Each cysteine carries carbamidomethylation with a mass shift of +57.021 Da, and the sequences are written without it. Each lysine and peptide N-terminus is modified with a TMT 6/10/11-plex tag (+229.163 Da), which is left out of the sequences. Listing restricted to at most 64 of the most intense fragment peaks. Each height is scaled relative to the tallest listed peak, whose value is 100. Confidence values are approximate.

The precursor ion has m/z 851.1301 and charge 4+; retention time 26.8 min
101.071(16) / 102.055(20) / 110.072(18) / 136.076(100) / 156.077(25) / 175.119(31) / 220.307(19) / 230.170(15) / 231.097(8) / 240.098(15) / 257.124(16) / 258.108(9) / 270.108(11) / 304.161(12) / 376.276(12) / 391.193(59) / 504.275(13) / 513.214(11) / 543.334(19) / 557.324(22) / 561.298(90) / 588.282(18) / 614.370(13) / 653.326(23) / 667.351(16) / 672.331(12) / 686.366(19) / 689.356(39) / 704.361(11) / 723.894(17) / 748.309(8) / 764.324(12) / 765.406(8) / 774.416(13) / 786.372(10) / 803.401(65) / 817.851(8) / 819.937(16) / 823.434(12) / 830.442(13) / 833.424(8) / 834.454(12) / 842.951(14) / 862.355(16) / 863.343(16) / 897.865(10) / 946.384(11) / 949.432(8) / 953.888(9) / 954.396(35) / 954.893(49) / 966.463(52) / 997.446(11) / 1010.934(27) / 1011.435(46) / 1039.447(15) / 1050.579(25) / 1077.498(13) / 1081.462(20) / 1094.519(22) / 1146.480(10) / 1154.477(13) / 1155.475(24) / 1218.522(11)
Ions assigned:
  136.076 Y immonium
  561.298 y5
  803.401 y7
  391.193 y3
  966.463 y8
  954.893 b14(2+) isotope
  1011.435 b15(2+) isotope
  689.356 y6
  954.396 b14(2+)
  175.119 y1
  1010.934 b15(2+)
  1094.519 y9
  1081.462 b17-17(2+)
  102.055 E immonium
  588.282 b3
  110.072 H immonium
  862.355 b5
  101.071 Q immonium
  240.098 internal-EQ-18
  230.170 whole tag
  1039.447 b16(2+)
  1077.498 y9-17
  504.275 y4
  304.161 y2
  672.331 y6-17
  1218.522 b19(2+)
  786.372 y7-17
  258.108 internal-EQ
  949.432 y8-17
  231.097 internal-TE
  748.309 b4
Candidates:
1) ENDCNYELAGHTCNIGTEQYNQGLSER	0.99
Modified residues: only the fixed ones
Molecular formula: C136[13C]4H214N41[15N]O53S2
Calculated mass: 3400.4887 Da
Mass error: +0.8 ppm
Explained intensity: 65%
Cleavages seen: 15 of 26
Protein match: OmpA-like domain-containing protein (DQK91_12675, A0A6P1ZG84)
Protein's organism: Oceanidesulfovibrio marinus

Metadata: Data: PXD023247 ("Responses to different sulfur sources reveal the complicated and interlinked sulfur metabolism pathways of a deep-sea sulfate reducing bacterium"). Sample from Oceanidesulfovibrio marinus. The digesting enzyme was trypsin. MS2 spectra: HCD, acquired on Q Exactive Plus.